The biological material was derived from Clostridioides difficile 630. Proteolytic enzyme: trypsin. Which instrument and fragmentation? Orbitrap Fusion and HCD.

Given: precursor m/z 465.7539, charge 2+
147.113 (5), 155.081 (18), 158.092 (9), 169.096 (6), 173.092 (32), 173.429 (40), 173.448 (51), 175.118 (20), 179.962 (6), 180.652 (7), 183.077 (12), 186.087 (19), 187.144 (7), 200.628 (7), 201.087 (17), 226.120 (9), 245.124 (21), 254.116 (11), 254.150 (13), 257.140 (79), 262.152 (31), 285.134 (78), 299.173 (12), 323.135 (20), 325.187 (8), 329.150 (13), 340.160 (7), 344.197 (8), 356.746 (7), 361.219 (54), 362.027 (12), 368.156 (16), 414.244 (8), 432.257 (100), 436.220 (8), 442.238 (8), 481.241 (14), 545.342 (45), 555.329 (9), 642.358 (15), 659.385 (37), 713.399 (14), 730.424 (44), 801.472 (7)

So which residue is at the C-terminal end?
Arginine, R.

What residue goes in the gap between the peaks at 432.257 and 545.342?
Measured gap 113.085 versus residue mass 113.084: a match to leucine or isoleucine (L/I).

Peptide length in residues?
9 residues long.

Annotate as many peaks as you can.
mz,ion
158.092,y1-NH3
173.092,a2
175.118,y1
183.077,b2-H2O
186.087,internal AN
201.087,b2
245.124,y2-NH3
254.116,b3-H2O
262.152,y2
299.173,internal ANL
344.197,y3-NH3
361.219,y3
368.156,b4-H2O
414.244,y4-H2O
432.257,y4
481.241,b5-H2O
545.342,y5
642.358,y6-NH3
659.385,y6
713.399,y7-NH3
730.424,y7

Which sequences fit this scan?
EAANLAVSR
Posterior probability: 99%

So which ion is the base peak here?
The identity of the m/z 432.257 peak is y4: the last 4 residues (AVSR), charge 1+.

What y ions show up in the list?
y1, y2, y3, y4, y5, y6 and y7.

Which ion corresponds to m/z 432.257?
The ion observed at m/z 432.257 is y4. It represents the last 4 residues (AVSR), charge 1+.